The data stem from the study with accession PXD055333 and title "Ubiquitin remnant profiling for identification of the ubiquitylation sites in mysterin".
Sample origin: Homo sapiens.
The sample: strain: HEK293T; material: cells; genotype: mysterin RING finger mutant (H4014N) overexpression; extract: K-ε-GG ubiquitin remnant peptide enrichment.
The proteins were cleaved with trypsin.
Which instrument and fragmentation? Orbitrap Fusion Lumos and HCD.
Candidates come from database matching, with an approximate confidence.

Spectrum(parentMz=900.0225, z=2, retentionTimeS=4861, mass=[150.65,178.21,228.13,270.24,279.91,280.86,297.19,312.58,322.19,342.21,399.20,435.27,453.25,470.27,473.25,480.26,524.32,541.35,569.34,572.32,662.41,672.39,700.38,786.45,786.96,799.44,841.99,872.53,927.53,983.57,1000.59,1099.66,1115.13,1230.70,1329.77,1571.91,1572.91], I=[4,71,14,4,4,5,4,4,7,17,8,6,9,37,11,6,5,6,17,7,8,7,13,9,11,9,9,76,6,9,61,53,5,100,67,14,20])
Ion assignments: 1230.70: y10, 872.53: y7, 1329.77: y11, 1000.59: y8, 1099.66: y9, 470.27: b3, 1572.91: y12 iso1, 342.21: K[+114.0429]V internal, 569.34: b4, 1571.91: y12, 228.13: b2, 700.38: b5, 786.96: y12^2 iso1, 473.25: K[+114.0429]VM internal, 786.45: y12^2, 799.44: b6, 983.57: y8-17, 453.25: b3-17, 322.19: y2, 572.32: K[+114.0429]VMV internal, 435.27: y3, 541.35: a4
Best candidate: VQK[+114.0429]VMVQPINLIFR
Confidence in the match: 0.99
Modified residues: a diglycine remnant of ubiquitin on K3
Molecular formula: C82H139N23O20S
Mass error: +0.9 ppm
Intensity explained: 79%
Bonds covered: 8 of 13
Protein's organism: Homo sapiens
Neutral mass: 1798.030 Da
Residues the ladder does not order: V1-Q2, P8-L11, F13-R14